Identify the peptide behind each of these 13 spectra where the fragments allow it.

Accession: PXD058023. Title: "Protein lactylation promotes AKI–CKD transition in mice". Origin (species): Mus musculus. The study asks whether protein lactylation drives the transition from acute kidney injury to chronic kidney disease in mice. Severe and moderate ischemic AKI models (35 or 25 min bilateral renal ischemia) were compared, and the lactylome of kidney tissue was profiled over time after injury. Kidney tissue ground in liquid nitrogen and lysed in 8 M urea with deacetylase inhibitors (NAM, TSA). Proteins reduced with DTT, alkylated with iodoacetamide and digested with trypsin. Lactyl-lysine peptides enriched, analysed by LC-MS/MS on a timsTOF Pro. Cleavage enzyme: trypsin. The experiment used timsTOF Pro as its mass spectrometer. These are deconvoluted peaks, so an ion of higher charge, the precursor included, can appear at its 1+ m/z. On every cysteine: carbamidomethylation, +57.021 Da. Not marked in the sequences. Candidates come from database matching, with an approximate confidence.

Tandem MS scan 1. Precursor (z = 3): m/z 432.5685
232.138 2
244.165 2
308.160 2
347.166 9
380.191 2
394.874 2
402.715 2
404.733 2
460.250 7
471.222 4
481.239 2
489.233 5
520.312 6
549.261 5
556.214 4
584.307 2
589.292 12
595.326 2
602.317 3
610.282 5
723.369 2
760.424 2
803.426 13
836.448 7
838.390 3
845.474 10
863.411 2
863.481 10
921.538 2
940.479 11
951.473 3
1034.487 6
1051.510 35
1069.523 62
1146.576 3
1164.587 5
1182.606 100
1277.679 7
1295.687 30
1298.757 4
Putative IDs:
1. LLEHK(+86.04)EIDGR: 90%
Elemental formula: C56H94N16O19; Backbone bonds with an ion: 8 of 9; Organism: Mus musculus; Observed mass: 1294.684 Da
What each peak is:
| m/z | ion |
|---|---|
| 232.138 | y2+ |
| 347.166 | y3+ |
| 380.191 | internal LEH |
| 394.874 | y9+++ |
| 460.250 | y4+ |
| 481.239 | internal EHK(+86.04) |
| 589.292 | y5+ |
| 610.282 | internal EHK(+86.04)E |
| 803.426 | y6+ |
| 836.448 | b6+ |
| 940.479 | y7+ |
| 1051.510 | y8-H2O+ |
| 1069.523 | y8+ |
| 1164.587 | y9-H2O+ |
| 1182.606 | y9+ |
| 1295.687 | precursor+ |

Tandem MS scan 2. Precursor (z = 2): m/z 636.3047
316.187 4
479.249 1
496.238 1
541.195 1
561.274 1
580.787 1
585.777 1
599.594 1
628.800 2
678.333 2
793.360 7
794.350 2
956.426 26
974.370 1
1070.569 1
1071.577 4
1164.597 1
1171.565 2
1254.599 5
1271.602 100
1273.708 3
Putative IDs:
1. TK(+86.04)YDEETTAK: 40%
2. something unlisted: 60%
Observed mass: 1270.595 Da
What each peak is:
| m/z | ion |
|---|---|
| 316.187 | b2+ |
| 479.249 | b3+ |
| 585.777 | y9++ |
| 678.333 | y6+ |
| 793.360 | y7+ |
| 956.426 | y8+ |
| 1271.602 | precursor+ |

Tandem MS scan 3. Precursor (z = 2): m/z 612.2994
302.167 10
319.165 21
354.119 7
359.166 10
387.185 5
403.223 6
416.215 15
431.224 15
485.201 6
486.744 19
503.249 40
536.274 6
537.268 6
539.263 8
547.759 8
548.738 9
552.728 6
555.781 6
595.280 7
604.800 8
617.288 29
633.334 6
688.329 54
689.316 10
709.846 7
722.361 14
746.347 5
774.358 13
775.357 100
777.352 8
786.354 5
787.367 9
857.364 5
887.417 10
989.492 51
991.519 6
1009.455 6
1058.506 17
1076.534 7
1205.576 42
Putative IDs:
1. FSK(+86.04)SANSPDGK: 90%
Elemental formula: C52H82N14O20; Backbone bonds with an ion: 8 of 10; Organism: Mus musculus; Observed mass: 1222.584 Da
What each peak is:
| m/z | ion |
|---|---|
| 319.165 | y3+ |
| 416.215 | y4+ |
| 431.224 | b3-H2O+ |
| 486.744 | y9-NH3++ |
| 503.249 | y5+ |
| 536.274 | b4+ |
| 617.288 | y6+ |
| 688.329 | y7+ |
| 775.357 | y8+ |
| 887.417 | b8-H2O+ |
| 989.492 | y9+ |
| 1058.506 | y10-H2O+ |
| 1076.534 | y10+ |

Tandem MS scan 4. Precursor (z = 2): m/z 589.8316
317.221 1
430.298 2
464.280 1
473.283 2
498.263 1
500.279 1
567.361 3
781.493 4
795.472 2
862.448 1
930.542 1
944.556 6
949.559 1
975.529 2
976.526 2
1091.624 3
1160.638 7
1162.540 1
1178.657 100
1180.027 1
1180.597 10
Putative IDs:
1. SFYK(+86.04)HILGK: 40%
2. something unlisted: 60%
Observed mass: 1177.649 Da
What each peak is:
| m/z | ion |
|---|---|
| 317.221 | y3+ |
| 430.298 | y4+ |
| 567.361 | y5+ |
| 781.493 | y6+ |
| 862.448 | b6+ |
| 944.556 | y7+ |
| 975.529 | b7+ |
| 976.526 | b7+ iso1 |
| 1091.624 | y8+ |
| 1178.657 | precursor+ |

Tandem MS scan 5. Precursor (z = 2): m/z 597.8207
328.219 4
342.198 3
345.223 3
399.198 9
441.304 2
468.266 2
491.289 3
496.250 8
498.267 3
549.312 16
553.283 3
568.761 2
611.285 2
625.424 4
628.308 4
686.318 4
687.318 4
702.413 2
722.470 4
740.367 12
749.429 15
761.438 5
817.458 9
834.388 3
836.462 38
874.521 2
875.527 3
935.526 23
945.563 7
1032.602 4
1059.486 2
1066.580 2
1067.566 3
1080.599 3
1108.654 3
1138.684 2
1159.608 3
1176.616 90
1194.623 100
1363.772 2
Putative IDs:
1. QMVSK(+72.02)GFLGR: 75%
2. something unlisted: 25%
Observed mass: 1193.627 Da
What each peak is:
| m/z | ion |
|---|---|
| 345.223 | y3+ |
| 468.266 | y8++ |
| 549.312 | y5+ |
| 628.308 | b5-H2O+ |
| 686.318 | b6-NH3+ |
| 749.429 | y6+ |
| 836.462 | y7+ |
| 935.526 | y8+ |
| 1066.580 | y9+ |
| 1194.623 | precursor+ |

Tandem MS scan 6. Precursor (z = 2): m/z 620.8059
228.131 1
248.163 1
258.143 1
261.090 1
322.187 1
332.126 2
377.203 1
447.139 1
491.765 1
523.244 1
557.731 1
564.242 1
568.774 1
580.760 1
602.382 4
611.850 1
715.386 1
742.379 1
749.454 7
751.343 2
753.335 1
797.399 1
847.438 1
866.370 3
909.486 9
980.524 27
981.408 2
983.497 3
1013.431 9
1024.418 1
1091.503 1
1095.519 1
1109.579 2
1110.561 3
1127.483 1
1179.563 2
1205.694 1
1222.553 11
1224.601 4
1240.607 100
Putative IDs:
1. MEACFK(+86.04)QLK: 85%
2. something unlisted: 15%
Elemental formula: C54H89N13O16S2; Backbone bonds with an ion: 6 of 8; Organism: Mus musculus; Observed mass: 1239.597 Da
What each peak is:
| m/z | ion |
|---|---|
| 261.090 | b2+ |
| 332.126 | b3+ |
| 602.382 | y4+ |
| 749.454 | y5+ |
| 909.486 | y6+ |
| 980.524 | y7+ |
| 981.408 | b7+ |
| 1109.579 | y8+ |
| 1240.607 | precursor+ |

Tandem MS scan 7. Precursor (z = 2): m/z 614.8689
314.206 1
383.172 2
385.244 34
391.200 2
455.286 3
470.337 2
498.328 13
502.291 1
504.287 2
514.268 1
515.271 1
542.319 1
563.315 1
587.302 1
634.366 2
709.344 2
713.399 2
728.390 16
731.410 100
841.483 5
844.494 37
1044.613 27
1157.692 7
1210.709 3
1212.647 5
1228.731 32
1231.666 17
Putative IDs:
1. ALK(+72.02)IPAMTIAK: 90%
Elemental formula: C56H101N13O15S; Backbone bonds with an ion: 5 of 10; Organism: Mus musculus; Observed mass: 1227.723 Da
What each peak is:
| m/z | ion |
|---|---|
| 314.206 | y3-NH3+ |
| 385.244 | b3+ |
| 498.328 | b4+ |
| 514.268 | internal PAMTI |
| 563.315 | y5+ |
| 713.399 | y7-H2O+ |
| 731.410 | y7+ |
| 844.494 | y8+ |
| 1044.613 | y9+ |
| 1157.692 | y10+ |
| 1228.731 | precursor+ |

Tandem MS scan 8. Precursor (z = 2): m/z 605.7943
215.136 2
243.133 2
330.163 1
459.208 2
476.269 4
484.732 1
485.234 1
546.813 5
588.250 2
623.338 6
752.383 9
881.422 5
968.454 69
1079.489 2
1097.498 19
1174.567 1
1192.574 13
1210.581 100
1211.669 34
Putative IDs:
1. IESEEFK(+72.02)EK: 90%
Elemental formula: C53H83N11O21; Backbone bonds with an ion: 6 of 8; Organism: Mus musculus; Observed mass: 1209.574 Da
What each peak is:
| m/z | ion |
|---|---|
| 215.136 | a2+ |
| 243.133 | b2+ |
| 330.163 | b3+ |
| 459.208 | b4+ |
| 476.269 | y3+ |
| 484.732 | y7++ |
| 485.234 | y7++ iso1 |
| 588.250 | b5+ |
| 623.338 | y4+ |
| 752.383 | y5+ |
| 881.422 | y6+ |
| 968.454 | y7+ |
| 1079.489 | y8-H2O+ |
| 1097.498 | y8+ |
| 1210.581 | precursor+ |

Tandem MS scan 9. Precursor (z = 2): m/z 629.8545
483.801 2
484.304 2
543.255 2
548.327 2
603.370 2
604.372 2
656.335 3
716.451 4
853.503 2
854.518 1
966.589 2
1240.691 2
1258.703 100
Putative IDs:
1. YEIHLIK(+86.04)EK: 35%
2. something unlisted: 65%
Observed mass: 1257.694 Da
What each peak is:
| m/z | ion |
|---|---|
| 483.801 | y7++ |
| 543.255 | b4+ |
| 548.327 | y8++ |
| 603.370 | y4+ |
| 656.335 | b5+ |
| 716.451 | y5+ |
| 853.503 | y6+ |
| 966.589 | y7+ |
| 1258.703 | precursor+ |

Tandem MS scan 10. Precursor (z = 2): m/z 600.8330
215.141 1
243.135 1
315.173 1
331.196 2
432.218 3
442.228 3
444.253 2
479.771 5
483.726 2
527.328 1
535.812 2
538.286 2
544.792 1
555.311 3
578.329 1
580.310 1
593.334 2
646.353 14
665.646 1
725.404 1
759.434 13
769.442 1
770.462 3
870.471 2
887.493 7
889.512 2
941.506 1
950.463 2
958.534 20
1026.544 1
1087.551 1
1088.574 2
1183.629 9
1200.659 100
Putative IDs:
1. LEAQLK(+86.04)EQR: 90%
Elemental formula: C51H89N15O18; Backbone bonds with an ion: 6 of 8; Organism: Mus musculus; Observed mass: 1199.651 Da
What each peak is:
| m/z | ion |
|---|---|
| 215.141 | a2+ |
| 243.135 | b2+ |
| 432.218 | y3+ |
| 442.228 | b4+ |
| 444.253 | y6++ |
| 479.771 | y7++ |
| 538.286 | b5-NH3+ |
| 555.311 | b5+ |
| 646.353 | y4+ |
| 759.434 | y5+ |
| 769.442 | b6+ |
| 870.471 | y6-NH3+ |
| 887.493 | y6+ |
| 941.506 | y7-NH3+ |
| 958.534 | y7+ |
| 1026.544 | b8+ |
| 1200.659 | precursor+ |

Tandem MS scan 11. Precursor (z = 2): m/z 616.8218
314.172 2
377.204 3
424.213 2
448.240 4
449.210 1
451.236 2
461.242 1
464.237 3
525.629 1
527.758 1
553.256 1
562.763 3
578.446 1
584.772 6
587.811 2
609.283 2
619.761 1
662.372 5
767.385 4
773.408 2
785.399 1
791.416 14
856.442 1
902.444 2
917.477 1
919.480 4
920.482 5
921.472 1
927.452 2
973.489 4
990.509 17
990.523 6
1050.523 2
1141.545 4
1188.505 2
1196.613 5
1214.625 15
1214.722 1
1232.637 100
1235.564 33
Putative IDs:
1. ALEQEAK(+86.04)TEK: 35%
2. something unlisted: 65%
Observed mass: 1231.629 Da
What each peak is:
| m/z | ion |
|---|---|
| 314.172 | b3+ |
| 377.204 | y3+ |
| 451.236 | y7-H2O++ |
| 662.372 | y5+ |
| 773.408 | y6-H2O+ |
| 791.416 | y6+ |
| 856.442 | b7+ |
| 902.444 | y7-NH3+ |
| 919.480 | y7+ |
| 1232.637 | precursor+ |

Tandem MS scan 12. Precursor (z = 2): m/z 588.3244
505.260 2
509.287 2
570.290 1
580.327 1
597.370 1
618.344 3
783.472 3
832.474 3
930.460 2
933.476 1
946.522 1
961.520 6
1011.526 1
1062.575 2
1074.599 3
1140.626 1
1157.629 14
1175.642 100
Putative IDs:
1. LTEK(+86.04)LQETK: 40%
2. something unlisted: 60%
Observed mass: 1174.634 Da
What each peak is:
| m/z | ion |
|---|---|
| 505.260 | y4+ |
| 618.344 | y5+ |
| 832.474 | y6+ |
| 961.520 | y7+ |
| 1011.526 | b8-H2O+ |
| 1062.575 | y8+ |
| 1175.642 | precursor+ |

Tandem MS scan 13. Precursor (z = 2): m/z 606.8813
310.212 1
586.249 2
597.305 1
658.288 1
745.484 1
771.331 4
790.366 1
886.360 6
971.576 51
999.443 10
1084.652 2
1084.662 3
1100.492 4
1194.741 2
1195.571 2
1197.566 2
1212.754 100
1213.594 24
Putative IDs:
1. KIPETVKAIK(+86.04): 20%
2. KIPETVK(+86.04)AIK: 15%
3. something unlisted: 65%
Observed mass: 1211.748 Da
What each peak is (best match):
| m/z | ion |
|---|---|
| 745.484 | y6+ |
| 971.576 | y8+ |
| 1084.662 | y9+ |
| 1212.754 | precursor+ |